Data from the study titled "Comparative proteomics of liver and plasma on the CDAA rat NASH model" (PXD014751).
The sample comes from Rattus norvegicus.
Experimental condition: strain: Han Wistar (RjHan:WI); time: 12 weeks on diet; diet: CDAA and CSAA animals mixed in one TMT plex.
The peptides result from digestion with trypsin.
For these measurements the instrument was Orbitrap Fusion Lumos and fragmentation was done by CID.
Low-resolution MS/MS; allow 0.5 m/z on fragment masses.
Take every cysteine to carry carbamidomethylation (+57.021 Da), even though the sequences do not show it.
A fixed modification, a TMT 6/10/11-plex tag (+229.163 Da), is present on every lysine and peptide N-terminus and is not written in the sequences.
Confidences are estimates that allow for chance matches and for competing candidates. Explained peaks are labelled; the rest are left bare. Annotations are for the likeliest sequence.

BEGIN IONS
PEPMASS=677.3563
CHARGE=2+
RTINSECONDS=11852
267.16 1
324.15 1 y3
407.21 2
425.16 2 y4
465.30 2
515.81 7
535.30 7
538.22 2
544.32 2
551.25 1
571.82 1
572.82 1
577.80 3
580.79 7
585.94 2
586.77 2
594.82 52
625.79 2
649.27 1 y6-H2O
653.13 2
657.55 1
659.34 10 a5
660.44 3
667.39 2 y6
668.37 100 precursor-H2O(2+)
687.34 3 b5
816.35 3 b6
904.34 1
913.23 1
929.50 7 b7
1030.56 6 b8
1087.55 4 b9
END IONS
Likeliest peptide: SADAIELTGTF, secure
Theoretical neutral mass: 1352.7027 Da
Share of listed intensity explained: 57%
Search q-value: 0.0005
Taxon: Rattus norvegicus
Precursor neutral mass: 1352.698 Da
Specificity: one end was not made by the enzyme
Order not fixed by the main ion series: S1-I5, T10-F11